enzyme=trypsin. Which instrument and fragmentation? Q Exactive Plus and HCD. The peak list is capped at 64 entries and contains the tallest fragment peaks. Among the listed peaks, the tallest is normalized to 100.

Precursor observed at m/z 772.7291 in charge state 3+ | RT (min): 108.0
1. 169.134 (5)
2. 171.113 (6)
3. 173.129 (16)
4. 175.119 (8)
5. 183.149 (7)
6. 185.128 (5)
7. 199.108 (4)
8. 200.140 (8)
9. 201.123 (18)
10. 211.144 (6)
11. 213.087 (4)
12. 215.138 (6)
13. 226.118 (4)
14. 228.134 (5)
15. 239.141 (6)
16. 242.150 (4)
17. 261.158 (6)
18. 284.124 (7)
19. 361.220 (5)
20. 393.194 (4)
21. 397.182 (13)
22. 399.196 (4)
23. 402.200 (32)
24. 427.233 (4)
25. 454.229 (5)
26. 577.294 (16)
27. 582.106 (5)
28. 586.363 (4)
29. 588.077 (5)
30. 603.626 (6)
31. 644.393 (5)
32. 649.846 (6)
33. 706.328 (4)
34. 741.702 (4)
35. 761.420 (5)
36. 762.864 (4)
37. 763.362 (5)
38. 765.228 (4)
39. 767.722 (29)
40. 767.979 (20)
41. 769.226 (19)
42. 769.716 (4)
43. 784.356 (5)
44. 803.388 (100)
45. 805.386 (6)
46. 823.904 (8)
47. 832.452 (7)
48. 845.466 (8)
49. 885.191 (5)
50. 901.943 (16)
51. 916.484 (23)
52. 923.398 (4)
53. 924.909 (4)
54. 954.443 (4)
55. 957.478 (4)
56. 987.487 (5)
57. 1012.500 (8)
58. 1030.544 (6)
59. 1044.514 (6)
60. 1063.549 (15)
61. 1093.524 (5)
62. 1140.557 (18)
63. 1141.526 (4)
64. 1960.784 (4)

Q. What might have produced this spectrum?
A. SLVDGSQDPIQLFIPETDVSR
Confidence in the match: very strong

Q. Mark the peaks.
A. 173.129: a2+; 175.119: y1+; 183.149: PI-CO internal; 201.123: b2+; 211.144: PI internal; 213.087: DP internal; 242.150: IQ internal; 261.158: LF internal; 361.220: y3+; 393.194: y7-H2O++; 402.200: y7++; 454.229: b5-H2O+; 577.294: y5+; 706.328: y6+; 784.356: b8-H2O+; 803.388: y7+; 916.484: y8+; 1012.500: b10+; 1063.549: y9+; 1140.557: b11+

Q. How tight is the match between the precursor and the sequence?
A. We calculate m/z 772.7288, so the error is +0.4 ppm.

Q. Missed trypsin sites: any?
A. None present.

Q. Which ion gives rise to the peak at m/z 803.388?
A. Ion y7+ is the peak at m/z 803.388: the last 7 residues (PETDVSR), charge 1+.

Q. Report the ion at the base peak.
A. The ion at m/z 803.388 is y7+, corresponding to the last 7 residues (PETDVSR), charge 1+.